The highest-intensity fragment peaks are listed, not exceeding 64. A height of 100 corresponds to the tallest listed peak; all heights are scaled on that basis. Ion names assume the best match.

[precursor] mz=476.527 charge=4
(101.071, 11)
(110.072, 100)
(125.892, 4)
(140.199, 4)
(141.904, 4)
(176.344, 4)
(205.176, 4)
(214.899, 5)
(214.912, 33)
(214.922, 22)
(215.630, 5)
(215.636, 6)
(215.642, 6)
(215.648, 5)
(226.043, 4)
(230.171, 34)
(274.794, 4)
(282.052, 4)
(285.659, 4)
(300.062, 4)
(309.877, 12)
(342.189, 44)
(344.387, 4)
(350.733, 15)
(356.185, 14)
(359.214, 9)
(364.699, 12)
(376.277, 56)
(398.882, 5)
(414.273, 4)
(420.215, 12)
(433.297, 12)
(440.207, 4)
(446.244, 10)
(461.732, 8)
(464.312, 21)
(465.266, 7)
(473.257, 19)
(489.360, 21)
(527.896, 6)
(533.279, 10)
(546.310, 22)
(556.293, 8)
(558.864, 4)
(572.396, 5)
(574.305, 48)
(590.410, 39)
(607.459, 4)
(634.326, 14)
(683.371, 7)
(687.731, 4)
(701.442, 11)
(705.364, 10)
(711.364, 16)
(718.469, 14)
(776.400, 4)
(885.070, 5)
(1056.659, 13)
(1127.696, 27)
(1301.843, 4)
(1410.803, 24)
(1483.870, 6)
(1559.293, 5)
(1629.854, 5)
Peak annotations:
- 110.072: imm H
- 230.171: cleaved tag
- 309.877: y4+++
- 376.277: y1+
- 433.297: y2+
- 446.244: b2+
- 464.312: y4++
- 533.279: b3+
- 634.326: b4+
- 705.364: b5+
- 776.400: b6+
- 1056.659: y5+
- 1127.696: y6+
Top hit: [TMT6plex]-SESTAAAEHK[TMT6plex]GK[TMT6plex], 0.99
Modified residues: a TMT 6/10/11-plex tag on the N-terminus, a TMT 6/10/11-plex tag on K10 and a TMT 6/10/11-plex tag on K12
Molecular formula: C73[13C]12H142N19[15N]3O26
Calculated mass: 1902.0779 Da
Intensity explained: 37%
Bond coverage: 9 of 11
Species: Homo sapiens
Measured neutral mass: 1902.079 Da

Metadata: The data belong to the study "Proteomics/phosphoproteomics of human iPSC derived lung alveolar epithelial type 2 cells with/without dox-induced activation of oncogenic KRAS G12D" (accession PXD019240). Derived from Homo sapiens. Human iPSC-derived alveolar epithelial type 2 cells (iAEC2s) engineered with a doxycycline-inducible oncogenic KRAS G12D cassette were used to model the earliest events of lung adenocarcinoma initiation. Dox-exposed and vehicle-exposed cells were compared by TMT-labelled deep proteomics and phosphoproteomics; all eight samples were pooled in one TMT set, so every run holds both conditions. The protein sample was treated with trypsin for digestion. What were the spectra measured on? Q Exactive HF-X. Fragments with a clear isotope pattern were recalculated as singly charged ions.